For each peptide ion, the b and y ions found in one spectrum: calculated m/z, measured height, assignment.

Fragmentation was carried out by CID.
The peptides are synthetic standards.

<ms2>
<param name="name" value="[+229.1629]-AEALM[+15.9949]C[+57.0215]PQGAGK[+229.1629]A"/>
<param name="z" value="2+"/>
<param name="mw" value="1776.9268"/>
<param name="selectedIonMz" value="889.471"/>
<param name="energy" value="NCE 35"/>
<mzs>857.504 844.947 614.371 1017.535 430.250 501.287 632.393 504.334 761.406 921.437 1018.490 1164.570 1146.548 1274.607 1277.654 1348.691</mzs>
<intensities>1000 60 50 50 30 30 30 20 20 20 20 20 10 10 10 10</intensities>
<annotation>"y7" "b12^2" "b4" "y8" "b2" "b3" "y5" "y3" "b5" "b6" "b7" "y9" "b8" "b10" "y10" "y11"</annotation>
</ms2>

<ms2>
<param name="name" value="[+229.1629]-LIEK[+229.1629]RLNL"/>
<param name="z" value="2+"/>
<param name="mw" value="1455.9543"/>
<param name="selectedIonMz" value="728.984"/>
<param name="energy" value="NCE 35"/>
<mzs>663.437 585.381 872.588 549.874 436.798 606.416 1114.715 343.254 557.861 1001.630 456.338 515.330 501.319 942.639 1211.824 471.823 1098.740</mzs>
<intensities>1000 300 270 210 190 140 120 100 90 70 60 50 30 30 30 20 10</intensities>
<annotation>"b7^2" "b3" "y5" "b5^2" "y5^2" "b6^2" "y7" "b1" "y7^2" "y6" "b2" "y4" "y6^2" "b4" "b6" "b4^2" "b5"</annotation>
</ms2>

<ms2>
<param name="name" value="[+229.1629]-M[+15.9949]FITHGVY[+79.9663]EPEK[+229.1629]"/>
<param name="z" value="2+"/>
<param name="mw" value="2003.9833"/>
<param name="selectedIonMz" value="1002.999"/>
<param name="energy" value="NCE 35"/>
<mzs>602.371 1130.533 1403.627 875.465 1368.640 376.276 974.443 1267.592 637.358 932.486 1629.722 1031.555 738.406 524.274 731.414 1628.792 377.206 1073.512 1274.584 814.900 815.365 1481.724 637.796 750.843 505.318 684.824 1500.680</mzs>
<intensities>1000 830 520 440 420 390 340 340 310 300 280 250 240 180 180 160 140 130 120 100 90 80 60 30 20 10 10</intensities>
<annotation>"y3" "y7" "b9" "b5" "y9" "y1" "y5" "y8" "b3" "b6" "b11" "b7" "b4" "b2" "y4" "y11" "b1" "y6" "b8" "y11^2" "b11^2" "y10" "b8^2" "b10^2" "y2" "y9^2" "b10"</annotation>
</ms2>

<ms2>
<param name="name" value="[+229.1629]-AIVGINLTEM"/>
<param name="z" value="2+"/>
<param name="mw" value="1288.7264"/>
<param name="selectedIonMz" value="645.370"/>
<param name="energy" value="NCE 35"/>
<mzs>570.381 683.465 1011.640 910.592 607.276 797.508 279.101 380.149 513.360 414.291 777.381 876.450 493.233 1140.683 301.207</mzs>
<intensities>1000 952 905 762 619 381 286 286 286 238 190 190 143 143 95</intensities>
<annotation>"b4" "b5" "b8" "b7" "y5" "b6" "y2" "y3" "b3" "b2" "y7" "y8" "y4" "b9" "b1"</annotation>
</ms2>

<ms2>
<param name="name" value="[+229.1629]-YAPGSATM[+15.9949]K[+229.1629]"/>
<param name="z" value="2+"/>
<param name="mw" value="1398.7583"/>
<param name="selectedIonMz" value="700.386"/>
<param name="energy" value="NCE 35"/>
<mzs>464.271 936.502 393.234 1007.539 376.276 504.273 776.414 468.755 618.345 624.359 523.311 561.323 782.428 877.462 839.449 1024.497 420.228 705.377</mzs>
<intensities>1000 840 610 240 160 90 90 80 80 70 60 60 50 50 40 30 20 20</intensities>
<annotation>"b2" "y7" "b1" "y8" "y1" "y8^2" "b6" "y7^2" "b4" "y3" "y2" "b3" "y5" "b7" "y6" "b8" "y6^2" "b5"</annotation>
</ms2>

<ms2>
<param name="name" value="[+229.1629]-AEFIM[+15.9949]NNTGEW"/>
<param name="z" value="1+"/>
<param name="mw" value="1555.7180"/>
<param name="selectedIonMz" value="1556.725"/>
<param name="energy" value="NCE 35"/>
<mzs>1352.635 690.402 577.318 1065.524 1166.571 837.438 951.481 1223.593 867.330 1127.483 1256.525 980.414</mzs>
<intensities>1000 410 230 220 210 140 120 120 20 20 20 10</intensities>
<annotation>"b10" "b4" "b3" "b7" "b8" "b5" "b6" "b9" "y7" "y9" "y10" "y8"</annotation>
</ms2>

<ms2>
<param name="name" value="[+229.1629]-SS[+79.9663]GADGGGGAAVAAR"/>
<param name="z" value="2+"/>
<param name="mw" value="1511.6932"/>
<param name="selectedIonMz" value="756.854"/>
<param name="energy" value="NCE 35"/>
<mzs>786.422 727.286 1029.507 729.400 612.259 484.201 672.379 901.449 317.202 1196.506 615.357 558.336 1338.589 416.262 541.222 1026.409 487.299 515.257 598.756 784.308 841.329 898.351 955.372 1097.446 1267.552 451.228 972.486 246.156</mzs>
<intensities>1000 660 490 240 120 110 110 100 80 70 60 50 50 40 40 40 30 30 30 30 30 30 30 30 30 20 20 10</intensities>
<annotation>"y10" "b5" "y13" "y9" "b4" "b2" "y8" "y11" "b1" "y14" "y7" "y6" "b14" "y4" "b3" "b10" "y5" "y13^2" "y14^2" "b6" "b7" "b8" "b9" "b11" "b13" "y11^2" "y12" "y2"</annotation>
</ms2>

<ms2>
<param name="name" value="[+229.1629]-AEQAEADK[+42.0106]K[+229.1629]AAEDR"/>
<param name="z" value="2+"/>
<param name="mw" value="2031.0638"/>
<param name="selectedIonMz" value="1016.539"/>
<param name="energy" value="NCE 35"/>
<mzs>944.452 1088.626 929.483 1857.959 758.388 1274.690 430.250 558.308 629.346 829.425 918.521 1203.653 1403.733 561.263 771.930 801.918 1114.558 807.449 1471.816 1474.770 1742.932 544.817 866.439 871.970 1542.853 1613.890 602.330 637.849 736.411 1602.828 490.226 702.370 1731.871 301.207 737.889</mzs>
<intensities>1000 850 590 250 210 140 120 110 100 80 70 70 70 60 60 60 60 50 50 50 50 40 40 40 40 40 30 30 30 30 20 20 20 10 10</intensities>
<annotation>"b7" "y7" "b13^2" "b13" "b5" "y9" "b2" "b3" "b4" "b6" "y6" "y8" "y10" "y5" "b10^2" "y12^2" "b8" "b11^2" "b9" "y11" "b12" "y7^2" "y13^2" "b12^2" "b10" "b11" "y8^2" "y9^2" "b9^2" "y12" "y4" "y10^2" "y13" "b1" "y11^2"</annotation>
</ms2>

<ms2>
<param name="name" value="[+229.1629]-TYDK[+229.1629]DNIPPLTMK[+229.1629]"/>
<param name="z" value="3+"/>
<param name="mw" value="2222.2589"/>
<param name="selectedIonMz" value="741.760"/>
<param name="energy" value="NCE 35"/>
<mzs>654.864 915.553 458.280 541.300 598.322 1308.720 818.501 609.308 608.364 703.390 808.458 807.986 376.276 721.448 1142.681 507.316 409.754 924.503 1028.638 1195.636 947.031 858.982 331.218 483.787 494.281 865.500 1081.593 514.822 751.916</mzs>
<intensities>1000 910 650 650 520 280 270 250 210 190 190 180 120 120 120 80 50 50 50 50 40 30 20 20 20 20 20 10 10</intensities>
<annotation>"b7^2" "y6" "y6^2" "b5^2" "b6^2" "b7" "y5" "b3" "y3" "b8^2" "b10^2" "y10^2" "y1" "y4" "y8" "y2" "y5^2" "b12^2" "y7" "b6" "y12^2" "b11^2" "b1" "b4^2" "b2" "y11^2" "b5" "y7^2" "b9^2"</annotation>
</ms2>

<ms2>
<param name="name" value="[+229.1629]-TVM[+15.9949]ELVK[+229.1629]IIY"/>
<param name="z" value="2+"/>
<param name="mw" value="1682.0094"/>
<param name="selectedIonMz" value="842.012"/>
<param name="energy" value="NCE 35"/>
<mzs>819.448 751.475 694.933 638.391 706.364 765.507 489.333 676.907 331.218 430.286 864.576 918.517 977.660 1106.702 1253.738 577.322</mzs>
<intensities>1000 971 628 371 200 143 114 114 86 86 57 57 57 57 57 29</intensities>
<annotation>"b5" "b9^2" "b8^2" "b7^2" "b4" "y4" "y6^2" "y9^2" "b1" "b2" "y5" "b6" "y6" "y7" "y8" "b3"</annotation>
</ms2>

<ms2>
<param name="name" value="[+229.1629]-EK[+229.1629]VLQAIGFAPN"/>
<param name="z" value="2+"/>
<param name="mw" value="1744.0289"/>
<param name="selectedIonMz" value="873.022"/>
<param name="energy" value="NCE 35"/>
<mzs>758.469 649.416 722.950 620.905 564.363 1515.930 1240.803 1056.682 1127.719 1444.893 806.995 815.539 928.623 1297.824 301.151</mzs>
<intensities>1000 230 230 200 110 60 50 30 30 30 20 20 20 20 10</intensities>
<annotation>"b10^2" "b8^2" "b9^2" "b7^2" "b6^2" "b10" "b7" "b5" "b6" "b9" "b11^2" "b3" "b4" "b8" "y3"</annotation>
</ms2>